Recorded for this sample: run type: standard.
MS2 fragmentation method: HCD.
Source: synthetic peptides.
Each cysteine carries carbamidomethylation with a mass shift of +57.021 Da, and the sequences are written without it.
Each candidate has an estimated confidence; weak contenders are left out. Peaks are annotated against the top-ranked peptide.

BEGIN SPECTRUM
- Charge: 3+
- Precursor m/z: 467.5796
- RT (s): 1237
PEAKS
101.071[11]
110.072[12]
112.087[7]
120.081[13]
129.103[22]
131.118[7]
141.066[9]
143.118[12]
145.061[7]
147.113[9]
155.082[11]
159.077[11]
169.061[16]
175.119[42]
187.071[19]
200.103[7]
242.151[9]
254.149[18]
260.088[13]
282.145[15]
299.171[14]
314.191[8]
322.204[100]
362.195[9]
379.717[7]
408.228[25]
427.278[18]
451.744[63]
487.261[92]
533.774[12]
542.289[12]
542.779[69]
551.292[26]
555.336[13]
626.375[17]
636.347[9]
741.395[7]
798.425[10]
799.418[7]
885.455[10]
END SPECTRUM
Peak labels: 175.119 -> y1 +R, 322.204 -> y5²⁺, 379.717 -> y6²⁺ +D, 408.228 -> y7²⁺ +G, 451.744 -> y8²⁺ +S, 487.261 -> y9²⁺ +A, 551.292 -> y10²⁺ +Q, 636.347 -> y12²⁺ +GL, 187.071 -> b2 +EG, 314.191 -> y2-NH3, 427.278 -> y3-NH3, 555.336 -> y4-NH3, 626.375 -> y5-NH3, 741.395 -> y6-NH3, 798.425 -> y7-NH3, 885.455 -> y8-NH3, 542.289 -> y10-H2O²⁺, 542.779 -> y10-NH3²⁺, 169.061 -> b2-H2O, 282.145 -> b3-H2O, 159.077 -> a2, 145.061 -> int SG, 200.103 -> int QA, 242.151 -> int LQ, 260.088 -> int SGD, 299.171 -> int GLQ, 101.071 -> Q immonium, 112.087 -> R-NH3 immonium
Best match: EGLQASGDAQLRR
Confidence: almost certain, 99%
Elemental formula: C56H97N21O21 | Calculated monoisotopic mass: 1399.7168 Da | Share of listed intensity explained: 82% | Measured neutral mass: 1399.717 Da | Order not fixed by the main ion series: A9-R12